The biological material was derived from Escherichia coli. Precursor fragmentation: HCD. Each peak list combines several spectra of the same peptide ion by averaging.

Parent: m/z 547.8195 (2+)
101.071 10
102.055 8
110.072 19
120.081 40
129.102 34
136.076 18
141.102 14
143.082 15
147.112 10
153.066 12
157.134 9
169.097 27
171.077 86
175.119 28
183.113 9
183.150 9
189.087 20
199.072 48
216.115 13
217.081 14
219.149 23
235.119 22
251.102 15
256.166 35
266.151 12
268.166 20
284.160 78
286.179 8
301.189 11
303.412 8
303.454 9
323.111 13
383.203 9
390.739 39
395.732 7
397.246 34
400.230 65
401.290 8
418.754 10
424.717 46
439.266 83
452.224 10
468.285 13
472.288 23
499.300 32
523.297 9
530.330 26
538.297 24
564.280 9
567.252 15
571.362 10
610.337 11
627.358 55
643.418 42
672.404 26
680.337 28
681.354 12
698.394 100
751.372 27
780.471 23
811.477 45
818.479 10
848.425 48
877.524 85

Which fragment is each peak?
{"101.07": "immonium Q", "143.08": "a2", "153.07": "b2-H2O", "171.08": "b2", "175.12": "y1", "256.17": "a3", "266.15": "b3-H2O", "268.17": "VPA internal", "284.16": "b3", "383.20": "y4-NH3", "397.25": "b4", "400.23": "y4", "468.29": "b5", "499.30": "y5", "610.34": "y6-NH3", "627.36": "y6", "698.39": "y7", "811.48": "y8"}

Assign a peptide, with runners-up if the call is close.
{"[Acetyl]-AGILAQVPAGR": 0.99}